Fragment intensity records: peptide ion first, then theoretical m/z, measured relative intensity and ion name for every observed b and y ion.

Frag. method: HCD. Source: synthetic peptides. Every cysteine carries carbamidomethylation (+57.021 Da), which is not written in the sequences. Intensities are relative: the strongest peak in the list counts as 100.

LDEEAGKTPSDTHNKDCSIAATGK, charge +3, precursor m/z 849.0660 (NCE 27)
147.113  6 = y1, 204.134  18 = y2, 229.118  16 = b2,
305.182  26 = y3, 358.161  15 = b3, 376.219  13 = y4,
447.256  12 = y5, 487.203  16 = b4, 558.241  12 = b5,
582.788  9 = y11²⁺, 691.315  6 = b13²⁺, 701.841  100 = y13²⁺,
743.357  12 = b7, 748.337  10 = b14²⁺, 807.403  15 = y8,
812.384  19 = b15²⁺, 844.405  33 = b8, 851.397  54 = y16²⁺,
869.898  10 = b16²⁺, 901.921  63 = y17²⁺, 922.430  18 = y9,
965.968  19 = y18²⁺, 994.479  49 = y19²⁺, 1029.997  37 = y20²⁺,
1049.971  9 = b19²⁺, 1050.525  20 = y10, 1085.490  10 = b20²⁺,
1094.519  10 = y21²⁺, 1121.008  11 = b21²⁺, 1143.516  35 = b11,
1159.040  7 = y22²⁺, 1164.568  17 = y11, 1171.532  6 = b22²⁺

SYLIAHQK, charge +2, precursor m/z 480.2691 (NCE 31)
147.113  10 = y1, 251.103  83 = b2, 275.171  15 = y2,
298.679  2 = y5²⁺, 355.221  22 = y6²⁺, 364.187  32 = b3,
412.230  25 = y3, 436.753  11 = y7²⁺, 477.271  2 = b4,
483.267  61 = y4, 596.352  80 = y5, 685.367  2 = b6,
709.436  100 = y6, 813.425  2 = b7, 872.499  2 = y7

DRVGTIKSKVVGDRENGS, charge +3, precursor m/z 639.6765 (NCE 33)
106.050  21 = y1, 272.135  4 = b2, 429.246  19 = b8²⁺,
493.293  57 = b9²⁺, 530.773  12 = y10²⁺, 542.827  55 = b10²⁺,
562.258  9 = y5, 574.289  15 = y11²⁺, 592.362  39 = b11²⁺,
638.336  7 = y12²⁺, 642.357  33 = b6, 734.306  70 = y7,
770.452  41 = b7, 823.447  7 = y16²⁺, 833.375  100 = y8,
857.484  11 = b8, 932.443  56 = y9, 1060.538  10 = y10,
1147.570  9 = y11

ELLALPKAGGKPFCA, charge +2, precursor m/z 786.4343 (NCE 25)
243.134  17 = b2, 250.086  9 = y2, 356.218  21 = b3,
397.154  1 = y3, 427.255  51 = b4, 468.242  2 = y9²⁺,
494.207  25 = y4, 516.768  14 = y10²⁺, 540.339  18 = b5,
573.310  7 = y11²⁺, 608.829  9 = y12²⁺, 622.302  2 = y5,
637.392  1 = b6, 661.895  1 = b13²⁺, 665.371  13 = y13²⁺,
679.323  3 = y6, 721.913  3 = y14²⁺, 736.345  8 = y7,
741.911  2 = b14²⁺, 807.382  9 = y8, 836.524  5 = b8,
893.545  1 = b9, 935.477  3 = y9, 950.567  1 = b10,
1032.530  100 = y10, 1078.662  14 = b11, 1145.614  11 = y11,
1216.651  9 = y12, 1322.783  2 = b13, 1329.735  3 = y13

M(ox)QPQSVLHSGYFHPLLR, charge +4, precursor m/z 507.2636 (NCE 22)
175.119  1 = y1, 249.674  6 = y4²⁺, 276.101  19 = b2,
288.203  1 = y2, 318.203  1 = y5²⁺, 391.737  1 = y6²⁺,
401.287  1 = y3, 409.552  3 = y10³⁺, 447.247  1 = y11³⁺,
469.232  1 = b8²⁺, 473.269  1 = y7²⁺, 498.340  8 = y4,
501.780  1 = y8²⁺, 509.281  3 = y13³⁺, 510.238  5 = b13³⁺,
512.748  1 = b9²⁺, 545.296  5 = y9²⁺, 551.967  2 = y14³⁺,
580.284  1 = b15³⁺, 584.318  100 = y15³⁺, 588.245  1 = b5,
613.825  3 = y10²⁺, 622.790  1 = b11²⁺, 627.004  1 = y16³⁺,
635.399  1 = y5, 670.367  1 = y11²⁺, 687.313  1 = b6,
696.324  1 = b12²⁺, 719.901  1 = y12²⁺, 763.417  3 = y13²⁺,
764.854  1 = b13²⁺, 782.467  1 = y6, 800.397  1 = b7,
827.447  1 = y14²⁺, 1002.552  1 = y8, 1391.641  1 = b12

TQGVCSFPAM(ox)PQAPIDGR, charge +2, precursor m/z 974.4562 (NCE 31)
175.119  4 = y1, 230.114  26 = b2, 232.140  47 = y2,
287.135  35 = b3, 347.167  10 = y3, 386.203  14 = b4,
460.251  1 = y4, 546.234  2 = b5, 557.304  56 = y5,
584.793  8 = y11²⁺, 628.341  17 = y6, 633.266  2 = b6,
658.327  5 = y12²⁺, 756.400  1 = y7, 780.334  6 = b7,
853.453  100 = y8, 1000.488  8 = y9, 1071.525  6 = y10,
1095.460  4 = b10, 1168.578  91 = y11, 1315.646  12 = y12,
1402.678  10 = y13, 1562.709  10 = y14, 1718.799  4 = y16

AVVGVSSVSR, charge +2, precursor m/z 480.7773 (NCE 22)
171.113  66 = b2, 175.119  1 = y1, 262.151  4 = y2,
268.145  1 = y5²⁺, 270.181  25 = b3, 317.680  4 = y6²⁺,
327.203  26 = b4, 346.190  1 = y7²⁺, 361.219  4 = y3,
395.725  100 = y8²⁺, 426.271  16 = b5, 445.259  4 = y9²⁺,
448.251  17 = y4, 513.303  4 = b6, 535.283  62 = y5,
600.335  1 = b7, 634.352  15 = y6, 691.373  74 = y7,
699.404  1 = b8, 786.436  1 = b9, 790.442  59 = y8,
889.510  1 = y9

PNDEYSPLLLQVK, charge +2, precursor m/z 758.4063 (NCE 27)
147.113  14 = y1, 212.103  62 = b2, 246.181  20 = y2,
327.130  56 = b3, 374.240  24 = y3, 405.776  2 = y7²⁺,
456.173  62 = b4, 487.324  34 = y4, 600.408  16 = y5,
619.236  33 = b5, 706.268  23 = b6, 709.880  2 = y12²⁺,
713.492  4 = y6, 803.321  2 = b7, 810.545  100 = y7,
897.577  94 = y8, 916.405  12 = b8, 1029.489  15 = b9,
1060.640  61 = y9, 1142.573  8 = b10, 1189.683  21 = y10,
1270.631  11 = b11, 1304.710  46 = y11, 1369.700  4 = b12,
1418.753  23 = y12

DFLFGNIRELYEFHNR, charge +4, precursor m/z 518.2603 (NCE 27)
175.119  2 = y1, 213.614  4 = y3²⁺, 263.103  31 = b2,
287.148  6 = y4²⁺, 289.162  3 = y2, 351.670  2 = y5²⁺,
376.187  5 = b3, 426.221  6 = y3, 433.201  2 = y6²⁺,
489.743  1 = y7²⁺, 497.588  1 = y11³⁺, 516.595  28 = y12³⁺,
565.618  100 = y13³⁺, 573.289  8 = y4, 603.313  71 = y14³⁺,
603.319  71 = b10²⁺, 632.315  2 = y9²⁺, 688.857  2 = y10²⁺,
702.332  7 = y5, 745.879  6 = y11²⁺, 774.389  55 = y12²⁺,
847.924  23 = y13²⁺, 865.395  5 = y6